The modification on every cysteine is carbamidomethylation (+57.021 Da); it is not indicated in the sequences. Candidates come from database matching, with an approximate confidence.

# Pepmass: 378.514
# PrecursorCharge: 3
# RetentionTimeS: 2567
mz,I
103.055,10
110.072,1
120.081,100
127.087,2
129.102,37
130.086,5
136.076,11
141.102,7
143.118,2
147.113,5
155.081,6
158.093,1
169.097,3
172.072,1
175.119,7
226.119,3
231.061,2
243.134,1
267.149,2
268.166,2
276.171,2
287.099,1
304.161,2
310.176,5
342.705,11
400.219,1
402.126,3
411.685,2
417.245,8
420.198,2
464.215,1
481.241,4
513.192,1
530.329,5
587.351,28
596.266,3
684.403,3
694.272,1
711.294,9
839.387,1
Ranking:
1. FFKDDGNYK (firm, 99%)
Elemental formula: C53H72N12O16; Monoisotopic mass: 1132.5189 Da; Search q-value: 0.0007; Organism: Aequorea victoria; Observed mass: 1132.520 Da; Termini: one end was not made by the enzyme; Order not shown by the fragments: G6-N7
Ion assignments: 120.08 = imm F, 129.10 = y1-H2O+, 130.09 = y1-NH3+, 136.08 = imm Y, 147.11 = y1+, 172.07 = internal-GN, 231.06 = internal-DD, 267.15 = a2+, 276.17 = internal-FK, 287.10 = internal-DGN, 310.18 = y2+, 402.13 = internal-DDGN, 411.69 = y7-NH3++, 420.20 = y7++, 464.22 = y4-NH3+, 481.24 = y4+, 596.27 = y5+, 694.27 = y6-NH3+, 711.29 = y6+, 839.39 = y7+

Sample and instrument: Derived from Arabidopsis thaliana. The sample: genotype: FER-GFP transgenic; treatment: FER-GFP pull-down. The enzyme used for digestion was trypsin. The spectra come from Q Exactive Plus, and fragmentation was by HCD.